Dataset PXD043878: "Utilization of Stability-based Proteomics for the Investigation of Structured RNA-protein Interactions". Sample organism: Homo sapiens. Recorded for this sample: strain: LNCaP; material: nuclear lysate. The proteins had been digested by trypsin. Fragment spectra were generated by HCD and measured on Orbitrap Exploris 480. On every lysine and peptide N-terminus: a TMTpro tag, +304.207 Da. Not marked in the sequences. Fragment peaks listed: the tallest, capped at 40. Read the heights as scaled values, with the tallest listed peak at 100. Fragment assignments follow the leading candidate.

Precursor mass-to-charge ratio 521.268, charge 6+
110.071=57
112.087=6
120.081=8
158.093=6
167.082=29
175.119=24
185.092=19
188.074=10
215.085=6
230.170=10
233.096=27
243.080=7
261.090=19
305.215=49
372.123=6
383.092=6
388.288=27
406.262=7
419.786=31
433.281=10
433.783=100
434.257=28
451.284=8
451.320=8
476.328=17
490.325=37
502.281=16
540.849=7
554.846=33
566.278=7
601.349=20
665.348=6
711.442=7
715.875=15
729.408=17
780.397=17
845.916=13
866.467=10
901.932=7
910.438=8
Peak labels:
m/z 110.071: imm. H
m/z 112.087: imm. R-NH3
m/z 158.093: y1-NH3
m/z 175.119: y1
m/z 233.096: int(EM-CO)
m/z 243.080: int(EM-H2O)
m/z 261.090: int(EM)
m/z 305.215: whole tag
m/z 406.262: a1
m/z 433.783: b2^2
m/z 434.257: b1
m/z 490.325: b3^2
m/z 502.281: y4-CH4SO
m/z 554.846: b4^2
m/z 566.278: y4
m/z 601.349: y5-CH4SO
m/z 665.348: y5
m/z 729.408: y6-CH4SO
m/z 866.467: y7-CH4SO
Sequence: EKLEMEMEAARHEHQVM[Oxidation]LMR
ID confidence: tentative
Close rivals: EKLEMEMEAARHEHQVMLM[Oxidation]R (doubtful)
The site of the modification is ambiguous.
Protein match: Non-POU domain-containing octamer-binding protein (NONO, Q15233) | Observed mass: 3121.564 Da